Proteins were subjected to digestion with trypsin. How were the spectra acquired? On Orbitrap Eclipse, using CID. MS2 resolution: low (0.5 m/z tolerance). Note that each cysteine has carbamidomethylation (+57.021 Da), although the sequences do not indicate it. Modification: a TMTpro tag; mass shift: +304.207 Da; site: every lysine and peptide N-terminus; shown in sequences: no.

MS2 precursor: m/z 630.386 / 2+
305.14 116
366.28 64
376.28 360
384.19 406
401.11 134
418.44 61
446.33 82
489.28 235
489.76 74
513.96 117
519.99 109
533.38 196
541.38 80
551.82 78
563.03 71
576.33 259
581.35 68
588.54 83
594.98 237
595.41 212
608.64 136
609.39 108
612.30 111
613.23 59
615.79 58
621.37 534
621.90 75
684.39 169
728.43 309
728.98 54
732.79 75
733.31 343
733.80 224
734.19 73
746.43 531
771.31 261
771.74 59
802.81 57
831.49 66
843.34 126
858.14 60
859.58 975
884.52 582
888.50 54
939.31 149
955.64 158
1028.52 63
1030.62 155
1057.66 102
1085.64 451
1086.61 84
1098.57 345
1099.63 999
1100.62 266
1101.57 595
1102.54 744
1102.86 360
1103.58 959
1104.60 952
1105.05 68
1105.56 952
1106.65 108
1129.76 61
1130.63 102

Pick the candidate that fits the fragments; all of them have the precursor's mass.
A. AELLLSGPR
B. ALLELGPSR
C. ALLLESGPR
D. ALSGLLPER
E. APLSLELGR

Result: D, ALSGLLPER. b and y ions matched: 3 for A, 5 for B, 5 for C, 11 for D and 4 for E.

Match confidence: firm
Identified fragments: 305.14 -> y5-H2O^2+, 376.28 -> b1, 384.19 -> y3-NH3, 401.11 -> y3, 489.28 -> b2, 576.33 -> b3, 621.37 -> precursor-H2O^2+, 684.39 -> y6, 728.43 -> b5-H2O, 746.43 -> b5, 771.31 -> y7, 831.49 -> a6, 859.58 -> b6, 884.52 -> y8, 1057.66 -> a8, 1085.64 -> b8, 1086.61 -> b8 M+1